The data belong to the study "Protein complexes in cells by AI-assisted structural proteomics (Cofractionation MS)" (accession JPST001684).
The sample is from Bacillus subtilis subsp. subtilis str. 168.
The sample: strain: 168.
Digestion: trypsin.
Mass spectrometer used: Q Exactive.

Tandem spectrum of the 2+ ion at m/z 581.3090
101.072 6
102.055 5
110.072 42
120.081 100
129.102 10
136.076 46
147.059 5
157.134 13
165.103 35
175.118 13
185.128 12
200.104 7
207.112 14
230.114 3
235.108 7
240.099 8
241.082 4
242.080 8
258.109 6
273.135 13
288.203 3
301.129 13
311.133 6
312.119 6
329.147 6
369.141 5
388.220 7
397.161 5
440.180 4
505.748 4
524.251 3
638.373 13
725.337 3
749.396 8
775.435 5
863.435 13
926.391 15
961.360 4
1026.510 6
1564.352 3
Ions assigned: 175.118 [y1], 288.203 [y2], 638.373 [y6], 775.435 [y7], 388.220 [y7 2+], 185.128 [b2], 524.251 [b5], 157.134 [a2], 110.072 [Imm-H]
Sequence: IASDHGGVHIR (prob. 80%)
Observed mass: 1160.603 Da